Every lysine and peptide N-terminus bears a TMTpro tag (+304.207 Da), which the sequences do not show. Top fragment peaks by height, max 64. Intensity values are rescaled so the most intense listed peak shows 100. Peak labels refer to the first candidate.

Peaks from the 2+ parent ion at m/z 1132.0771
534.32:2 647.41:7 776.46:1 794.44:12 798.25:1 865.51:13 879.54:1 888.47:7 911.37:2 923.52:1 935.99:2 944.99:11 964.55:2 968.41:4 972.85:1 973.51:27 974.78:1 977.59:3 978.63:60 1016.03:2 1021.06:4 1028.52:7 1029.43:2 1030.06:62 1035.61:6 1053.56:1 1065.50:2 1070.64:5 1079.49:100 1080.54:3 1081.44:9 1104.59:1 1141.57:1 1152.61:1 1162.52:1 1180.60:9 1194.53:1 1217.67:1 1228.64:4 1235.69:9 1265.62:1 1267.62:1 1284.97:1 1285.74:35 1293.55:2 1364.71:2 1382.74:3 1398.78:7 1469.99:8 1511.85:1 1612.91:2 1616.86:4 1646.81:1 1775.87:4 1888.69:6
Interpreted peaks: y9 1028.52 | y11 +SL 1228.64 | y12 +G 1285.74 | y13 +I 1398.78 | y15 +FA 1616.86 | b2 +ND 534.32 | b3 +I 647.41 | b4 +F 794.44 | b5 +A 865.51 | b6 +I 978.63 | b7 +G 1035.61 | b9 +SL 1235.69 | b10 +M[Oxidation] 1382.74 | b13 +DDY 1775.87 | y12-H2O 1267.62 | b4-H2O 776.46 | y9 13C 1029.43
Match: NDIFAIGSLM[Oxidation]DDYLGLVS (confidence 99%)
Chemical formula: C95[13C]7H160N20[15N]2O33S
Precursor mass error: -0.8 ppm
Bond coverage: 9 of 17
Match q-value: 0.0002
Observed mass: 2262.140 Da
Stretches of unproven order: N1-D2, S8-L9, D11-Y13, L14-S18

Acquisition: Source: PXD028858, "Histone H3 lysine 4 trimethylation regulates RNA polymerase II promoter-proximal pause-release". The sample was prepared from Mus musculus. Sample details: strain: E14 embryonic stem cells, DPY30-mAID; material: cells; extract: immunoprecipitate; mixed conditions: vehicle (DMSO) 0 h and auxin 8 h; anti-RNA polymerase II and IgG control pull-downs. Proteins were digested with trypsin. Fragmentation was carried out by CID, with Orbitrap Fusion Lumos as the instrument. MS2 resolution: low (0.5 m/z tolerance).